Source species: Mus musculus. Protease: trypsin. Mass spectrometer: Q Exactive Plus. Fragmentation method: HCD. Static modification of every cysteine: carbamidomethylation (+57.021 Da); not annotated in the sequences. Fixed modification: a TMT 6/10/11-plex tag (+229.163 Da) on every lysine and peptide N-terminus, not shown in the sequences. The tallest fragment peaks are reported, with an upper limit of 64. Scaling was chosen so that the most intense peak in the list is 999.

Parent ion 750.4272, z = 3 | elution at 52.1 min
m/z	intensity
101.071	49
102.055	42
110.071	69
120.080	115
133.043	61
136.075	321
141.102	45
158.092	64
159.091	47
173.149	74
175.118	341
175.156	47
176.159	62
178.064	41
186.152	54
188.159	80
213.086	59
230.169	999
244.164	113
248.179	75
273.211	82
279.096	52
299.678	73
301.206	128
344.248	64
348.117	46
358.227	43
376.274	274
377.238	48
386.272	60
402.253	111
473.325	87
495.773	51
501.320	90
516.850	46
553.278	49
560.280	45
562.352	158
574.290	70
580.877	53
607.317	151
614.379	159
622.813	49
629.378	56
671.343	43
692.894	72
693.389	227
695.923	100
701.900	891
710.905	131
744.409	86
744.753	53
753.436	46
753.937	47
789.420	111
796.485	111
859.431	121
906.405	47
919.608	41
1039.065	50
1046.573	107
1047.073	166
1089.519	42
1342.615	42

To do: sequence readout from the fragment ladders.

The precursor is at m/z 750.4272, its charge is 3+, and its neutral mass is 2248.260 Da.

Beginning at water plus a proton (19.018), read the y ions from the C-terminus:
y1 376.274: +357.256 = K(+229.16)
y2 562.352: +186.078 = W
y3 919.608: +357.256 = K(+229.16)
Step from the last y ion to MH+: 1329.66 = a stretch of undetermined residues

b ions in order from the N-terminus, measured from a proton (1.007):
b1 301.206: +300.199 = A with the terminal +229.16
b2 402.253: +101.047 = T
b3 501.320: +99.067 = V
b4 629.378: +128.058 = Q
b5 744.409: +115.031 = D
b6 859.431: +115.022 = D
b8 1089.519: +230.088 = a gap that fits E + T (order open)

Joining the ladders at b 1089.519 and y 919.608: 241.15 = a gap that fits L/I + Q (order open)

From these steps alone: ATVQDD[230.088 Da][241.15 Da]KWK.

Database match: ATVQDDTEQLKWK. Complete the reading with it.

The gap of 230.088 is TE, calculated 230.090.
The gap of 241.15 is QL, calculated 241.143.
Its calculated mass is 2248.267 Da, and the precursor gives 2248.260.

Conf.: almost certain, 99%
Assignments: 230.169 = tag ion, 376.274 = y1, 562.352 = y2, 301.206 = b1, 859.431 = b6, 402.253 = b2, 695.923 = y7++, 501.320 = b3, 473.325 = a3, 744.409 = b5, 273.211 = a1, 629.378 = b4, 580.877 = y5++, 744.753 = prec-NH3+++, 101.071 = Imm-Q, 159.091 = Imm-W, 753.937 = y8++ isotope, 753.436 = y8++, 516.850 = y4++, 1089.519 = b8, 102.055 = Imm-E, 919.608 = y3